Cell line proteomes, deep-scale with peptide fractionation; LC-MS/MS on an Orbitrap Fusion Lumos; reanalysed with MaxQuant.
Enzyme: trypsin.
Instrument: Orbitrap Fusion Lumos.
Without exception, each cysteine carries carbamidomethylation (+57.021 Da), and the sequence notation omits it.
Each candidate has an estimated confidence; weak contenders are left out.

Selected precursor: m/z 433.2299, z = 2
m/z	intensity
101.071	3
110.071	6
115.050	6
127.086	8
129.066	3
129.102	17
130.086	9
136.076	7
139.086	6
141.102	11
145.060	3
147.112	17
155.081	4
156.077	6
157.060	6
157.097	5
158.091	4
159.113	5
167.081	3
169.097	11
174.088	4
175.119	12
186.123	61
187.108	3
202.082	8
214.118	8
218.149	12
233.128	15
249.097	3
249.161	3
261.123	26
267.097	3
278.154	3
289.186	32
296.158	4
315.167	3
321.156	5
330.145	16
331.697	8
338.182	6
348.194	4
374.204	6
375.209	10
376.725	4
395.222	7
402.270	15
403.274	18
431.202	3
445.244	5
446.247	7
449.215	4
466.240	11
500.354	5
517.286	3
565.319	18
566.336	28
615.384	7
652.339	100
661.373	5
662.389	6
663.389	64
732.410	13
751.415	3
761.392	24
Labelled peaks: 101.071 is immonium Q, 136.076 is immonium Y, 158.091 is y1-NH3, 175.119 is y1, 186.123 is a2, 214.118 is b2, 315.167 is int(SVQ), 321.156 is y2-NH3, 338.182 is y2, 449.215 is y3-NH3, 466.240 is y3, 652.339 is y5, 751.415 is y6
Call: NVSVQYR
Estimated probability: 99%
Alternative assignments: none in contention
Chemical formula: C37H60N12O12; Calculated monoisotopic mass: 864.4454 Da; Backbone bonds with an ion: 5 of 6; Precursor neutral mass: 864.445 Da
Likely interfering peptide: GGSPYIAAK/2 at m/z 432.23, with 115.050 is b2, 147.112 is y1, 202.082 is b3, 218.149 is y2, 289.186 is y3, 402.270 is y4, 662.389 is y6